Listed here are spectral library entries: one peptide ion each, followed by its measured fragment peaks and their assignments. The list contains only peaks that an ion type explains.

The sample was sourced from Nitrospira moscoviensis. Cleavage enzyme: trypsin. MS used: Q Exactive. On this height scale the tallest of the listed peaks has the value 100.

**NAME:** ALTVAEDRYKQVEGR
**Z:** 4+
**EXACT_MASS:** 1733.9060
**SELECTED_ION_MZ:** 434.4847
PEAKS
1) 136.076 (9) (imm Y)
2) 157.134 (63) (a2)
3) 158.093 (7) (y1-17)
4) 173.129 (100) (internal-TV-28)
5) 175.119 (20) (y1)
6) 183.113 (12) (internal-TV-18)
7) 185.129 (16) (b2)
8) 201.124 (18) (internal-TV)
9) 232.141 (32) (y2)
10) 361.184 (10) (y3)
11) 460.252 (12) (y4)
12) 518.288 (14) (y8(2+))
13) 575.803 (17) (y9(2+))
14) 588.309 (7) (y5)
15) 631.814 (4) (y10-17(2+))
16) 640.325 (13) (y10(2+))
17) 667.329 (10) (y11-17(2+))
18) 675.843 (72) (y11(2+))
19) 725.380 (8) (y12(2+))
20) 879.471 (4) (y7)
How sure: 0.99

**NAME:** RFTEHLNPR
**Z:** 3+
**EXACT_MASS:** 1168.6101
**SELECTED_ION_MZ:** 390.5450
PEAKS
1) 84.045 (8) (imm E-18)
2) 86.097 (48) (imm L/I)
3) 102.056 (6) (imm E)
4) 110.072 (100) (imm H)
5) 112.088 (6) (imm R-17)
6) 120.081 (17) (imm F)
7) 175.119 (31) (y1)
8) 255.146 (14) (y2-17)
9) 272.172 (19) (y2)
10) 336.168 (10) (b5(2+))
11) 369.186 (7) (y3-17)
12) 386.216 (18) (y3)
13) 499.300 (28) (y4)
14) 506.273 (11) (a4)
15) 534.269 (30) (b4)
16) 671.328 (7) (b5)
How sure: 0.99